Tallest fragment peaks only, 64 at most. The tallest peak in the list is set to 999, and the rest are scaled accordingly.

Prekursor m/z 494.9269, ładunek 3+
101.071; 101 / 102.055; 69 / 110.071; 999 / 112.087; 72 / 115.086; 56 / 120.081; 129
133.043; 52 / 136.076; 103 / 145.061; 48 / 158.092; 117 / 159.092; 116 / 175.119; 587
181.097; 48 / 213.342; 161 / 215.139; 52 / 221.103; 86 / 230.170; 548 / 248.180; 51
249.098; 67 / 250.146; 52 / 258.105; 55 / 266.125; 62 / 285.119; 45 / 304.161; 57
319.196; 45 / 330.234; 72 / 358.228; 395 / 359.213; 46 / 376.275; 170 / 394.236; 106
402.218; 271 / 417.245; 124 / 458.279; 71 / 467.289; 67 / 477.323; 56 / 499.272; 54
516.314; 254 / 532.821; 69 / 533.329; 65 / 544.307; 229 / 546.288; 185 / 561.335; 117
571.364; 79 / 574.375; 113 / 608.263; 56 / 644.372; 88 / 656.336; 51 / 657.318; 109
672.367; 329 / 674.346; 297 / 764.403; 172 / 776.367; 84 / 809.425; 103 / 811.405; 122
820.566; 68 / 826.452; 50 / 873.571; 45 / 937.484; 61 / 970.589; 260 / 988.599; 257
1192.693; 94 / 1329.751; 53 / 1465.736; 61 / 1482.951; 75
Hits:
1. (+229.16)-QWQHQELER, almost certain
Chemical formula: C62[13C]4H100N19[15N]O19; Monoisotopic mass: 1481.7578 Da; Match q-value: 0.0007; From protein: Rho guanine nucleotide exchange factor 18 (ARHGEF18, Q6ZSZ5); Precursor neutral mass: 1481.759 Da; Order not fixed by the main ion series: none
Matched peaks: imm. Q = 101.071, imm. E = 102.055, imm. H = 110.071, imm. R-NH3 = 112.087, y1-NH3 = 158.092, imm. W = 159.092, y1 = 175.119, intact tag = 230.170, int QH = 266.125, y2 = 304.161, a1 = 330.234, b1 = 358.228, y3 = 417.245, a2 = 516.314, b2 = 544.307, y4 = 546.288, a3 = 644.372, y5-H2O = 656.336, y5-NH3 = 657.318, b3 = 672.367, y5 = 674.346, b4 = 809.425, y6 = 811.405, b5 = 937.484

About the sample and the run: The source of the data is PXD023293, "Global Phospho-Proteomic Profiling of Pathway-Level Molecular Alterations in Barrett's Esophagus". The analysed material came from Homo sapiens. Recorded for this sample: material: esophageal biopsy; multiplexed: Barrett's esophagus, paired adjacent normal and non-Barrett's control biopsies. Protein digestion was performed with trypsin. The measurements were made on Q Exactive HF-X. Fragment m/z values are singly charged equivalents where a charge could be assigned, and as recorded otherwise.